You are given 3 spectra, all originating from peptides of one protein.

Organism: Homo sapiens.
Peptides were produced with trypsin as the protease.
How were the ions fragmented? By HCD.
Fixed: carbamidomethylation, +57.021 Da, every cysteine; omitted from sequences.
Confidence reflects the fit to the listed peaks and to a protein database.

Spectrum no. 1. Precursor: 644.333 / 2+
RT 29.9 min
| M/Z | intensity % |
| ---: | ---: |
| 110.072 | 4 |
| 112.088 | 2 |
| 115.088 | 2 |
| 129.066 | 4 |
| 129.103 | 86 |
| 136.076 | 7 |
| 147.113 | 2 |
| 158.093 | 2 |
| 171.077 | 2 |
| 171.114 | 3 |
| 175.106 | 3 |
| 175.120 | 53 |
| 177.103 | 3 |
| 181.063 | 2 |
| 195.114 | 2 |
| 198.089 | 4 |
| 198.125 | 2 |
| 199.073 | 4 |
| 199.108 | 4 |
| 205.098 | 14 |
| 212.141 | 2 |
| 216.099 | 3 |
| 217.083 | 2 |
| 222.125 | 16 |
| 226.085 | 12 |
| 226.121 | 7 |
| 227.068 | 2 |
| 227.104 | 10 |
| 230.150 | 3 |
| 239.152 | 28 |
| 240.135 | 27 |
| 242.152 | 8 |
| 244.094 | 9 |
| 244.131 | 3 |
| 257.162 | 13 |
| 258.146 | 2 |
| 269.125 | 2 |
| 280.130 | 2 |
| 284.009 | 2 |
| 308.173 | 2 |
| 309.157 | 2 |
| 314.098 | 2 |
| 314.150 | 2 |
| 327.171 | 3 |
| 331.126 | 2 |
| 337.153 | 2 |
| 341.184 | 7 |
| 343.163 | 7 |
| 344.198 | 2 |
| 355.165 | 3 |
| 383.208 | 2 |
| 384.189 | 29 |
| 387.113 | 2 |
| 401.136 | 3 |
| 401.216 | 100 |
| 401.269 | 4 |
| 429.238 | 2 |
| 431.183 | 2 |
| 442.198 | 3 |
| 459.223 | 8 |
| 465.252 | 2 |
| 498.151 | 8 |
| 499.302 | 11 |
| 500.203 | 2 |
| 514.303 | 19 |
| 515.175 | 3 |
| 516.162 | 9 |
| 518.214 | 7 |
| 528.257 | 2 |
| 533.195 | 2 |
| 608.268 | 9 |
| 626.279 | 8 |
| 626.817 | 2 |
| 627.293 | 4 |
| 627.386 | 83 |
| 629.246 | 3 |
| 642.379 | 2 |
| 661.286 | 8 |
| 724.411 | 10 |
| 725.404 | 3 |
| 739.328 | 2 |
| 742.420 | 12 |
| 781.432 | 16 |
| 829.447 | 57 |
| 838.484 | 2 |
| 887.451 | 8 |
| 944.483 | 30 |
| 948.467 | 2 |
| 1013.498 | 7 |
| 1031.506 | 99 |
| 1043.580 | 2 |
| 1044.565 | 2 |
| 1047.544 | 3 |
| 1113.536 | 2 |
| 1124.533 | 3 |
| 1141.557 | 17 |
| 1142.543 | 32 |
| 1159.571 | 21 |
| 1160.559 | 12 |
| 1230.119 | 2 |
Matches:
  KQSDSDLIPER (prob. 99%)
Peak assignments: imm R-NH3 (112.088), y1-NH3 (158.093), y1 (175.120), internal QS-H2O (198.089), internal PE-CO (199.108), internal QS (216.099), internal PE (227.104), b2-H2O (239.152), b2-NH3 (240.135), b2 (257.162), b3-NH3 (327.171), internal QSD (331.126), b3 (344.198), y3-H2O (383.208), y3-NH3 (384.189), y3 (401.216), internal SDLI (429.238), internal DSDL (431.183), b4-NH3 (442.198), b4 (459.223), y4 (514.303), y5 (627.386), b6 (661.286), y6-H2O (724.411), y6 (742.420), y7 (829.447), b8 (887.451), y8 (944.483), y9-H2O (1013.498), y9 (1031.506), b10 (1113.536), y10-H2O (1141.557), y10-NH3 (1142.543), y10 (1159.571)

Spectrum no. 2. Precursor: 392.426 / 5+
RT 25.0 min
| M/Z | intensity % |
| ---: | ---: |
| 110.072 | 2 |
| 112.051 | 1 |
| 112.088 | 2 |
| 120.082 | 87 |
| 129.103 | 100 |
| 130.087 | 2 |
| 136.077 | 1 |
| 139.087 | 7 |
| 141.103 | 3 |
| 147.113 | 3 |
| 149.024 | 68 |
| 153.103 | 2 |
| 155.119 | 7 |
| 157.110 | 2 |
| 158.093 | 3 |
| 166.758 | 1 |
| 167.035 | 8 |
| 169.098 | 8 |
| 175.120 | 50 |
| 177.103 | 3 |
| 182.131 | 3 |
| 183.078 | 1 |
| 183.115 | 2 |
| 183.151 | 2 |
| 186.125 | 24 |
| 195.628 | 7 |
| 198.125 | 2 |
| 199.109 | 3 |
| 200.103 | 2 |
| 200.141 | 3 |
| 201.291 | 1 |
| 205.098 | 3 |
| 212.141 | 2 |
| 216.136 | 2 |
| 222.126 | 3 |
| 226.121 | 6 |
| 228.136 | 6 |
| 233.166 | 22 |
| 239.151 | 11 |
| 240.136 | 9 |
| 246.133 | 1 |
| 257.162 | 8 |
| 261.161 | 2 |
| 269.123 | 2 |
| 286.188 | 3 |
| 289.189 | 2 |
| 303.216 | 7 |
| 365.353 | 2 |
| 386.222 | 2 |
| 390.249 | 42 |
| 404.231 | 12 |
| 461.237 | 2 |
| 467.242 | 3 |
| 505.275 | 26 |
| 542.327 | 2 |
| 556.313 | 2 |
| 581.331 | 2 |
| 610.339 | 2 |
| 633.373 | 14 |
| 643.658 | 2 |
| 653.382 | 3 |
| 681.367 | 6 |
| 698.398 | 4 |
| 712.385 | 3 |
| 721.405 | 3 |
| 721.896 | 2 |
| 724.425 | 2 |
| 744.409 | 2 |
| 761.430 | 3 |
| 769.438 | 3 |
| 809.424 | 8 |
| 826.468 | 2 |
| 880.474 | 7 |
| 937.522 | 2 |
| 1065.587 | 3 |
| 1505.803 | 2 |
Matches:
  LFGKAPLRENAQKDSKR (prob. 99%)
Peak assignments: imm R-NH3 (112.088), imm F (120.082), y1-H2O (157.110), y1-NH3 (158.093), y4^3 (169.098), y1 (175.120), internal FG-CO (177.103), internal GK (186.125), y3^2 (195.628), internal SK-H2O (198.125), internal AQ (200.103), internal KA (200.141), internal FG (205.098), internal SK (216.136), a2 (233.166), internal QK (257.162), b2 (261.161), y2-NH3 (286.188), y2 (303.216), y3 (390.249), internal FGKA (404.231), y4 (505.275), internal PLREN (610.339), y5 (633.373), y12^2 (721.405), y6-NH3 (744.409), y6 (761.430)

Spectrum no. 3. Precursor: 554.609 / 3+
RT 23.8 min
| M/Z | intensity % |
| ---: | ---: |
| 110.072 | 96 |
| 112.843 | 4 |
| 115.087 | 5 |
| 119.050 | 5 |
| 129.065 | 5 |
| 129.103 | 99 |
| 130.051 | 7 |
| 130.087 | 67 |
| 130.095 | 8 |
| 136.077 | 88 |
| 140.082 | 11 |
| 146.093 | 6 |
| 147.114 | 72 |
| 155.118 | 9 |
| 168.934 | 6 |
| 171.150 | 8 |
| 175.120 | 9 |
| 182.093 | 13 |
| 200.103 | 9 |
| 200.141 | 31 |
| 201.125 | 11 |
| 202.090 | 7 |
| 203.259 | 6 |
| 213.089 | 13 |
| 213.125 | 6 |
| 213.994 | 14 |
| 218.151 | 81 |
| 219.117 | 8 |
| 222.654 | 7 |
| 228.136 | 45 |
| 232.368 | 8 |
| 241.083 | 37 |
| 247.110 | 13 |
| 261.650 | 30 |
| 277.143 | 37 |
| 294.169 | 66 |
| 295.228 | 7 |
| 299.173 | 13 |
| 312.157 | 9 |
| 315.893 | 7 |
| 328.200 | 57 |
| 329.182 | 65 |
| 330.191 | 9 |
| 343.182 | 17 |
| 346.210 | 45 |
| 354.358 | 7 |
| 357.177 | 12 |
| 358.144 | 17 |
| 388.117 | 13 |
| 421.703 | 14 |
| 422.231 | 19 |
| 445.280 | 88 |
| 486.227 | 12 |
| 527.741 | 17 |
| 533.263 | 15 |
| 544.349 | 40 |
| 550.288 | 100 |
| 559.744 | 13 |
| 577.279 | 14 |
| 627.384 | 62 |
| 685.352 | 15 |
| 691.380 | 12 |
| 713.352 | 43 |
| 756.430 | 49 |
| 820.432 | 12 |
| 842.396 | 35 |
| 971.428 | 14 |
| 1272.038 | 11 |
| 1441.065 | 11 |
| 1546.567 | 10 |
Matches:
  HRQQYEEM(ox)VVQAK (prob. 99%)
Peak assignments: imm H (110.072), y1-H2O (129.103), y1-NH3 (130.087), imm Y (136.077), y1 (147.114), internal QA (200.103), y2-H2O (200.141), y2-NH3 (201.125), y2 (218.151), internal M(ox)V-CO (219.117), internal VQ (228.136), internal M(ox)V (247.110), b2-NH3 (277.143), b2 (294.169), internal VQA (299.173), y3-H2O (328.200), y3-NH3 (329.182), y3 (346.210), b5^2 (357.177), b6^2 (421.703), b3 (422.231), y4 (445.280), b7^2 (486.227), b4-NH3 (533.263), y5 (544.349), b4 (550.288), b8^2 (559.744), y6-CH4SO (627.384), y6 (691.380), b5 (713.352), y7-CH4SO (756.430), y7 (820.432), b6 (842.396), b7 (971.428)

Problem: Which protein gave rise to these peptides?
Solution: TBC1 domain family member 14 (TBC1D14, Q9P2M4).

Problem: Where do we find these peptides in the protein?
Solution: KQSDSDLIPER (89-99), LFGKAPLRENAQKDSKR (262-278), HRQQYEEMVVQAK (334-346).

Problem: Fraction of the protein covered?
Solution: The coverage comes to 41 of 693 residues, or 6%.